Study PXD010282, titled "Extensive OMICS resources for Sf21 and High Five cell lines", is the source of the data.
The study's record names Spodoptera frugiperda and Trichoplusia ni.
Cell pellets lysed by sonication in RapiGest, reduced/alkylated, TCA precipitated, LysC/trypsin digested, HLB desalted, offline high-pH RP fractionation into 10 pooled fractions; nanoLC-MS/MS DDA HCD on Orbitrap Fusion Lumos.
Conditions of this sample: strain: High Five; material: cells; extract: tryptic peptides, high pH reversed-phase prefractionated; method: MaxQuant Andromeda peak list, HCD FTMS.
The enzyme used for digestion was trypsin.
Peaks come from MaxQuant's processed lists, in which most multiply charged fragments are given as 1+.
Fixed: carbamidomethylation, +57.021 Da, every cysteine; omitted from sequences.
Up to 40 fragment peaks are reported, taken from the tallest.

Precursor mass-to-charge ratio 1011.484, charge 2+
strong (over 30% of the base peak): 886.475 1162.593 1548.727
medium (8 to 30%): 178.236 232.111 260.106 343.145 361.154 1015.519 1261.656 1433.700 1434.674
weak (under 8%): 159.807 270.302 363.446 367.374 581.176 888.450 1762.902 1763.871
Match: CVTLDGDVFEPSGTLAGGAR (probable)
Modifications: only the fixed ones
Molecular formula: C85H136N24O31S
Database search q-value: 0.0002
Protein's organism: Trichoplusia ni
Observed mass: 2020.953 Da
What each peak is: [(232.111, "a2"), (260.106, "b2"), (343.145, "b3-H2O"), (361.154, "b3"), (886.475, "y10"), (1015.519, "y11"), (1162.593, "y12"), (1261.656, "y13"), (1433.700, "y15"), (1548.727, "y16")]